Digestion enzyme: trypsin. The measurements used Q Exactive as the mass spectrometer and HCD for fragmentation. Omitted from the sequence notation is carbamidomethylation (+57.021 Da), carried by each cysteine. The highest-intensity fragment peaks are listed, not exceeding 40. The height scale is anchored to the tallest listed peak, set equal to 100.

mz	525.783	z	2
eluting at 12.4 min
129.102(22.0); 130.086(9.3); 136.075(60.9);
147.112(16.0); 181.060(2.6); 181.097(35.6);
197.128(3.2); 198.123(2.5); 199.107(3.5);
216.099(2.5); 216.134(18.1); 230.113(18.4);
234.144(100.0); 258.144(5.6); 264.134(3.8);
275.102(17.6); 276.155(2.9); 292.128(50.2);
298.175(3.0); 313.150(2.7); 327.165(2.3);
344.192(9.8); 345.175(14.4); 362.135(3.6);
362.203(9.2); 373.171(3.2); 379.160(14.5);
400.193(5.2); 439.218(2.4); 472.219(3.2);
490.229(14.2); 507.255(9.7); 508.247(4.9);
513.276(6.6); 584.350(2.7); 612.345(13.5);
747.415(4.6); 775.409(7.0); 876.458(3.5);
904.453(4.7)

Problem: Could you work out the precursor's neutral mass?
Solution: The expression (m/z − 1.00728) × 2 evaluates to 1049.551 Da.

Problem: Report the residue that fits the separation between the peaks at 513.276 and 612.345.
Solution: A residue mass of 99.068, that of valine (V), matches the observed gap of 99.069.

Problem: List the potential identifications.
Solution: RQDLVYEK
ID confidence: very strong

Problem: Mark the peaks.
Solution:
y1-H2O	129.102
y1-NH3	130.086
immonium Y	136.075
y1	147.112
y2-H2O	258.144
y2	276.155
b3	400.193
y3	439.218
b4	513.276
a5	584.350
b5	612.345
a6	747.415
b6	775.409
a7	876.458
b7	904.453

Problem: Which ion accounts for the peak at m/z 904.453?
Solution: The m/z 904.453 peak is b7, meaning the first 7 residues (RQDLVYE), charge 1+.

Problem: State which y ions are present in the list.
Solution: y1, y2 and y3.

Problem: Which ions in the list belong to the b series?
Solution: b3, b4, b5, b6 and b7.